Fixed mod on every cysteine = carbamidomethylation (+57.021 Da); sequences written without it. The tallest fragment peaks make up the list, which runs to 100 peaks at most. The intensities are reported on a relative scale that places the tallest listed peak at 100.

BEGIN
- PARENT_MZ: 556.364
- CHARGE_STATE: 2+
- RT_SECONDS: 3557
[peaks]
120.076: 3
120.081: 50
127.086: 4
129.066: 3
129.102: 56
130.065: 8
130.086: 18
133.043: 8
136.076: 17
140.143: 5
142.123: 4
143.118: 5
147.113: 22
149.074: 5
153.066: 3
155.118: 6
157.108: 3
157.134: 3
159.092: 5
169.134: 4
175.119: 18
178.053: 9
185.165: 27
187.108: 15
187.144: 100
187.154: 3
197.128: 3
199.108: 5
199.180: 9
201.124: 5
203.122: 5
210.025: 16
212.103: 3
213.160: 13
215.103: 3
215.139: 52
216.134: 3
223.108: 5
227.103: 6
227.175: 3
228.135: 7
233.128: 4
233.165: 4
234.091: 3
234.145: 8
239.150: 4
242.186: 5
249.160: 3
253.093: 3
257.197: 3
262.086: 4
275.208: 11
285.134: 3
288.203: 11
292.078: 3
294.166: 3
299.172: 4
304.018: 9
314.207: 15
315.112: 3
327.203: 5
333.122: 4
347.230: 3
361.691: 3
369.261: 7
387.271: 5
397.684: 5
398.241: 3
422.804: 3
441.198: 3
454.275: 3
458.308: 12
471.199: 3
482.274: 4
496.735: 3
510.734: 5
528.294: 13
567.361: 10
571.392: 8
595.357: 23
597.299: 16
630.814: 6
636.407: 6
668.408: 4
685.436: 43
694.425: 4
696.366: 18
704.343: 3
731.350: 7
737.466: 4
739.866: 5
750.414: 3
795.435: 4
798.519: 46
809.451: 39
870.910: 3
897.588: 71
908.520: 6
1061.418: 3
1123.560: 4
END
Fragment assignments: 175.119 (y1+ +R); 288.203 (y2+ +L); 387.271 (y3+ +V); 458.308 (y4+ +A); 571.392 (y5+ +L); 685.436 (y6+ +N); 798.519 (y7+ +I); 897.588 (y8+ +V); 215.139 (b2+ +TI); 314.207 (b3+ +V); 157.108 (y1-H2O+); 668.408 (y6-NH3+); 197.128 (b2-H2O+); 636.407 (b6-H2O+); 187.144 (a2+); 299.172 (internal NLA); 327.203 (internal VIN); 398.241 (internal NLAV)
Suggested sequence: TIVINLAVLR 0.99
Modified residues: none; Calculated mass: 1110.7125 Da; Explained intensity: 38%; Cleavages seen: 8 of 9; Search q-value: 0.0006; Source protein: NACHT, LRR and PYD domains-containing protein 11 (NLRP11, P59045); Measured neutral mass: 1110.713 Da
Apparently also in the isolation window: LVRPEVDVMCTAFHDNEETFLKK (5+, m/z 556.48): 147.113 (y1+); 213.160 (b2+); 275.208 (y2+); 369.261 (b3+); 595.357 (b5+); 694.425 (b6+); 809.451 (b7+); 908.520 (b8+); 1123.560 (y9+)

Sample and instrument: organism=Homo sapiens. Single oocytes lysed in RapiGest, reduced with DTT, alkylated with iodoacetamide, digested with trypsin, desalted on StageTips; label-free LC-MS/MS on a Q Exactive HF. Conditions of this sample: material: oocyte (single cell); time: metaphase II; treatment: in vitro maturation. Digestion protease: trypsin. The instrument in this experiment was Q Exactive HF; ions were fragmented by HCD.